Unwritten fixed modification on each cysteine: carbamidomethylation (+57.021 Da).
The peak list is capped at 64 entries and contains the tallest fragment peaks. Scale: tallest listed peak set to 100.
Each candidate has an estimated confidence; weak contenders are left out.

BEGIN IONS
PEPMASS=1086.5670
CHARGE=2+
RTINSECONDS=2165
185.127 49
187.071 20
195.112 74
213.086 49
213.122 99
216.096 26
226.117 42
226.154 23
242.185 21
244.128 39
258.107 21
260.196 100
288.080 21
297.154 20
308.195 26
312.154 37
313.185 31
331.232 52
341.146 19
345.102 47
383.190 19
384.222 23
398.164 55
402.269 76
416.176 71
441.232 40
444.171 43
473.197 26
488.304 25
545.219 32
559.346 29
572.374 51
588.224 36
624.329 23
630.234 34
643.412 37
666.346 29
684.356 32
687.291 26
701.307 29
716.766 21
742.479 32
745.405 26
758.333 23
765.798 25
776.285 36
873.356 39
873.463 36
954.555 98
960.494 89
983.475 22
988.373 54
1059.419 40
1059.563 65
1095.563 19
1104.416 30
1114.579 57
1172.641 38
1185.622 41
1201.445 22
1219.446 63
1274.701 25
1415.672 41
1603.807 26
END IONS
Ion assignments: {"260.20": "y2", "488.30": "y4", "559.35": "y5", "745.41": "y7", "873.46": "y9", "960.49": "y10", "1059.56": "y11", "1172.64": "y12", "1603.81": "y16", "213.12": "b2", "441.23": "b4", "684.36": "b6", "242.19": "y2-H2O", "195.11": "b2-H2O", "308.20": "b3-H2O", "666.35": "b6-H2O", "1095.56": "b10-H2O", "185.13": "a2", "216.10": "internal SGA", "226.12": "internal VSG-H2O", "244.13": "internal VSG", "258.11": "internal AGE", "473.20": "internal DKDN"}
ID: [Delta:H(2)C(2)]-VSIDKDNTTIVSGAGEADIIK
Probability: 90%
Calculated mass: 2171.1321 Da | Mass error: -5.8 ppm | Matched intensity: 39% | Backbone bonds with an ion: 12 of 20 | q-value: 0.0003 | Organism: Flavobacterium johnsoniae | Stretches of unproven order: V1-S2, I3-D4, N7-T9, G13-A14, G15-E16, D18-I19, I20-K21

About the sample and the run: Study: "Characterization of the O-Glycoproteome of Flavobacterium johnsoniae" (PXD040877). Species of origin: Flavobacterium johnsoniae UW101. Sample details: strain: UW101; material: soluble fraction; extract: SDS-PAGE gel bands, trypsin digest. Protein cleavage by trypsin. Mass spectrometer: Orbitrap Fusion Lumos.